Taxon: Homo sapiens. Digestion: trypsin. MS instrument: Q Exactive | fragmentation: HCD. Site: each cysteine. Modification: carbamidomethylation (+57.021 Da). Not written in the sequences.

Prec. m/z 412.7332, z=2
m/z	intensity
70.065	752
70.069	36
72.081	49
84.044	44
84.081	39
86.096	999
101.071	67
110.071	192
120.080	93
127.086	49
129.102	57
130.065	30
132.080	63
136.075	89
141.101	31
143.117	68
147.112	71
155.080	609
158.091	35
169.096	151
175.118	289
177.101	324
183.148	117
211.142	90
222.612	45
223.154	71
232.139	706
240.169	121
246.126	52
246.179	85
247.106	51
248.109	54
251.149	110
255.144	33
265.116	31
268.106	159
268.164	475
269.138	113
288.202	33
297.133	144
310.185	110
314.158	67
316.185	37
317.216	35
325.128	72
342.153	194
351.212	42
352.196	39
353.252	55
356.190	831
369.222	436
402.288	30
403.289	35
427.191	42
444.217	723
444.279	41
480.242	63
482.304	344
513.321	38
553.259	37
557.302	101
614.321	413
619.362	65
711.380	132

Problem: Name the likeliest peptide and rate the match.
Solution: IPGLPDGR
Estimated probability: 99%

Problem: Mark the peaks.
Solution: {"175.118": "y1", "232.139": "y2", "444.217": "y4", "222.612": "y4^2", "557.302": "y5", "614.321": "y6", "711.380": "y7", "356.190": "y7^2", "211.142": "b2", "268.164": "b3", "158.091": "y1-NH3", "427.191": "y4-NH3", "183.148": "a2", "240.169": "a3", "127.086": "internal PG-CO", "155.080": "internal PG", "480.242": "internal PGLPD", "70.065": "imm. P", "86.096": "imm. L/I"}

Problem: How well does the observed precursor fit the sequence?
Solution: The expected m/z is 412.7349, making the error -4.1 ppm.

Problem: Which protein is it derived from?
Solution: Multifunctional protein CAD (CAD, P27708), residues 1841 to 1848.